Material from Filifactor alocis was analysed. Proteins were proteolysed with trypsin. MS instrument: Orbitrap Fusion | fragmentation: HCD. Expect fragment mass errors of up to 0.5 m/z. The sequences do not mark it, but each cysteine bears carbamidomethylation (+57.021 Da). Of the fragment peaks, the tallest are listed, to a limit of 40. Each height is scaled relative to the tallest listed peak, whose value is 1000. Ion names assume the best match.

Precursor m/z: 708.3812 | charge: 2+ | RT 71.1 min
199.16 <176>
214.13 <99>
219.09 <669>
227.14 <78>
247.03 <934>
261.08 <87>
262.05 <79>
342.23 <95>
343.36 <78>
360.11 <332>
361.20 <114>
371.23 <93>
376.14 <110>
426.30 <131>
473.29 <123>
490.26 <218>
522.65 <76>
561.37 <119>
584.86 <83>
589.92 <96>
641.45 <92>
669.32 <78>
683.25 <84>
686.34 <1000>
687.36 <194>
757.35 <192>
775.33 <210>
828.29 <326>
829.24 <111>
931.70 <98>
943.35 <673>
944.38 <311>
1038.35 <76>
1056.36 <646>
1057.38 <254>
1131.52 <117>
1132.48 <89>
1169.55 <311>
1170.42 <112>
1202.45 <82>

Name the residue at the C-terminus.
Lysine, i.e. K.

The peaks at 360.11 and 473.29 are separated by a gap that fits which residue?
Between the peaks lies a gap of 113.18, matching leucine or isoleucine (L/I), for which the residue mass is 113.08.

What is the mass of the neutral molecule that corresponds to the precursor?
Taking the proton mass 1.00728 off the m/z and then multiplying by 2 gives 1414.748 Da.

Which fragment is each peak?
{"219.09": "a2", "247.03": "b2", "261.08": "y2", "342.23": "b3-H2O", "360.11": "b3", "361.20": "b3 M+1", "376.14": "y3", "473.29": "b4", "490.26": "y4", "641.45": "b6-H2O", "669.32": "y6-NH3", "686.34": "y6", "687.36": "y6 M+1", "757.35": "y7", "828.29": "y8", "829.24": "y8 M+1", "943.35": "y9", "944.38": "y9 M+1", "1038.35": "y10-H2O", "1056.36": "y10", "1057.38": "y10 M+1", "1169.55": "y11", "1170.42": "y11 M+1"}

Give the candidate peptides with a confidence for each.
FVIIDAAPVNDNK (0.99)